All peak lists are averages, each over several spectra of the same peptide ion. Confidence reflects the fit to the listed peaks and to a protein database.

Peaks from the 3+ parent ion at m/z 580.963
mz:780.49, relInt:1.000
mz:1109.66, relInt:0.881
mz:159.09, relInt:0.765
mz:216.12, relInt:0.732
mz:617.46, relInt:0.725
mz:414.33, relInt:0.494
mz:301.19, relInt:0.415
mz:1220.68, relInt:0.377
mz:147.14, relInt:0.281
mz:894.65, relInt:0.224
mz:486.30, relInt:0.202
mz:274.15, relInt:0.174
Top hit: FLGWQDTLYLHYGK
P(correct): 0.90
Formula: C85H117N19O21; Calculated monoisotopic mass: 1739.8671 Da; Intensity explained: 61%; Bonds covered: 4 of 13
Fragment matches: 147.14 = y(1), 159.09 = immonium W, 486.30 = b(4)-H2O or y(4)-H2O, 617.46 = y(5), 780.49 = y(6), 1109.66 = y(9)

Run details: Sample source (organism): Zea mays. Fragmentation | HCD. MS2 resolution: low (0.5 m/z tolerance).